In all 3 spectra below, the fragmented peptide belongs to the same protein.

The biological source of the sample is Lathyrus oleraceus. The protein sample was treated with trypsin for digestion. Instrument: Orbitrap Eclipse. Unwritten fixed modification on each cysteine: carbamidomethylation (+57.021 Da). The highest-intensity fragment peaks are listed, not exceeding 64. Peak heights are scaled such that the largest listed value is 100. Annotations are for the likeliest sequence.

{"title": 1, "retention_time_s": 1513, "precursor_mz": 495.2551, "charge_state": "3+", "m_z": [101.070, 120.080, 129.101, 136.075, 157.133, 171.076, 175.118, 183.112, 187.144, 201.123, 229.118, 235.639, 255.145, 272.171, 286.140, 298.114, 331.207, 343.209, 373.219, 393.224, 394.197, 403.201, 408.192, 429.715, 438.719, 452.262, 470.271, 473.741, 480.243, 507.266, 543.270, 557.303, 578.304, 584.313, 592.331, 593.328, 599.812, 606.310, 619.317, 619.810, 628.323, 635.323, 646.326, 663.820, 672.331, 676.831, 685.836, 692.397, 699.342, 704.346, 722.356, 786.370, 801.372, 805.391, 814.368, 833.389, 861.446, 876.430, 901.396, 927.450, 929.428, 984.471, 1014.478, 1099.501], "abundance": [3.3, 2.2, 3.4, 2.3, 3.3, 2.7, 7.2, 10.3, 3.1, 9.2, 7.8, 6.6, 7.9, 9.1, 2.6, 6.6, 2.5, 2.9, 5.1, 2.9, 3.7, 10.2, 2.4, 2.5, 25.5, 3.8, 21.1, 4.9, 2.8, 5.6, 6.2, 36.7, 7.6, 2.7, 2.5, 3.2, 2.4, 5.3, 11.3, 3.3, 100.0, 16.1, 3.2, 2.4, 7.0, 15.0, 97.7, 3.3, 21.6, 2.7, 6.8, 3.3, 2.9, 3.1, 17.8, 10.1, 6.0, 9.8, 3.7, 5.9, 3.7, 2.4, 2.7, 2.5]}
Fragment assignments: 175.118 y1 +R; 272.171 y2 +P; 373.219 y3 +T; 470.271 y4 +P; 235.639 y4^2; 557.303 y5 +S; 672.331 y6 +D; 801.372 y7 +E; 929.428 y8 +Q; 543.270 y9^2 +R; 599.812 y10^2 +L; 628.323 y11^2 +G; 685.836 y12^2 +D; 229.118 b2 +LD; 286.140 b3 +G; 927.450 b8; 1014.478 b9 +S; 255.145 y2-NH3; 452.262 y4-H2O; 619.317 y11-H2O^2; 619.810 y11-NH3^2; 676.831 y12-H2O^2; 201.123 a2; 101.070 Imm-Q
Peptide call: LDGLRQEDSPTPR
Estimated probability: 99%

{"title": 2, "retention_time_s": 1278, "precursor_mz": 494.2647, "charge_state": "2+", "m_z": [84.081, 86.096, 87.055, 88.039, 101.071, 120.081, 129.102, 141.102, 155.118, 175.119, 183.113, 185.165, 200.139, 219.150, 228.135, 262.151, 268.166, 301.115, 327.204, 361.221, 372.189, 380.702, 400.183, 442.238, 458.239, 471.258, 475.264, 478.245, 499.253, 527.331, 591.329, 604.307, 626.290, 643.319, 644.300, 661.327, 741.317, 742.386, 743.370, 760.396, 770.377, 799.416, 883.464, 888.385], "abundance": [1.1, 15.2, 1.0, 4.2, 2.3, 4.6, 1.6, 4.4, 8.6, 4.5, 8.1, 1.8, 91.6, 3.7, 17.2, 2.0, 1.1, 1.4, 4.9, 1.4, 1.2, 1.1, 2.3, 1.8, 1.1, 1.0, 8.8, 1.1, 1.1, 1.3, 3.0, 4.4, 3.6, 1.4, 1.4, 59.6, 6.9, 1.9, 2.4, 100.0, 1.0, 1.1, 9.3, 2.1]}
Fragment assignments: 175.119 y1 +R; 262.151 y2 +S; 361.221 y3 +V; 475.264 y4 +N; 604.307 y5 +E; 661.327 y6 +G; 760.396 y7 +V; 380.702 y7^2; 228.135 b2 +NI; 327.204 b3 +V; 458.239 y4-NH3; 643.319 y6-H2O; 644.300 y6-NH3; 742.386 y7-H2O; 743.370 y7-NH3; 372.189 y7-NH3^2; 87.055 a1; 200.139 a2; 301.115 int(GEN); 400.183 int(VGEN); 86.096 Imm-L/I
Peptide call: NIVGENVSR
Estimated probability: 99%

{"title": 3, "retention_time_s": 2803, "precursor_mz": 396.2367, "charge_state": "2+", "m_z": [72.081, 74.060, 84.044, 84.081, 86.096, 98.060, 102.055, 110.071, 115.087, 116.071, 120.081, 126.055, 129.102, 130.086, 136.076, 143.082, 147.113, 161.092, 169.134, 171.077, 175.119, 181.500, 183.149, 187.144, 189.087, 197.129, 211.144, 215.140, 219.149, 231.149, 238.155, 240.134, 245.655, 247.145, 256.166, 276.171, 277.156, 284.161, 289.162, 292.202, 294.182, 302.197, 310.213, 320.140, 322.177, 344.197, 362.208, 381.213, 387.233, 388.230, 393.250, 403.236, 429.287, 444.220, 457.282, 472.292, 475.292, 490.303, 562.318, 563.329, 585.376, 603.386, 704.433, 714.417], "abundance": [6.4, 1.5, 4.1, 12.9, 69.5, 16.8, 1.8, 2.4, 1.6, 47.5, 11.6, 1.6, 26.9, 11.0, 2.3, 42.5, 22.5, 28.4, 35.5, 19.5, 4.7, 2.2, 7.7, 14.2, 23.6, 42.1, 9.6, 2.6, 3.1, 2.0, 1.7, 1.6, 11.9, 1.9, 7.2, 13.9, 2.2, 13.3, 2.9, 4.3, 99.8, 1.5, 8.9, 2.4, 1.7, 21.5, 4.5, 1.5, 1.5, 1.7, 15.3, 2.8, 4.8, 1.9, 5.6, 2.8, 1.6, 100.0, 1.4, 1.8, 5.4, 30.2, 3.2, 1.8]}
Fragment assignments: 147.113 y1 +K; 294.182 y2 +F; 393.250 y3 +V; 490.303 y4 +P; 245.655 y4^2; 603.386 y5 +L; 302.197 y5^2; 704.433 y6 +T; 189.087 b2 +ST; 129.102 y1-H2O; 130.086 y1-NH3; 276.171 y2-H2O; 277.156 y2-NH3; 472.292 y4-H2O; 171.077 b2-H2O; 284.161 b3-H2O; 381.213 b4-H2O; 161.092 a2; 387.233 parent-H2O^2; 169.134 int(PV-CO); 183.149 int(LP-CO); 187.144 int(TL-CO); 197.129 int(PV); 211.144 int(LP); 215.140 int(TL); 219.149 int(VF-CO); 247.145 int(VF); 310.213 int(LPV); 344.197 int(PVF); 457.282 int(LPVF); 72.081 Imm-V; 74.060 Imm-T; 84.081 Imm-K-NH3; 86.096 Imm-L/I; 120.081 Imm-F
Peptide call: STLPVFK
Estimated probability: 99%

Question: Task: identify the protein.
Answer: ABC transporter B member 28 (KIW84_013051, A0A9D5GX69, Pisum sativum).

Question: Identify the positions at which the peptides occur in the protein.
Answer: LDGLRQEDSPTPR (81-93), NIVGENVSR (220-228), STLPVFK (273-279).

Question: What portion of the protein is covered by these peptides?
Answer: A total of 29 of 716 residues (4%).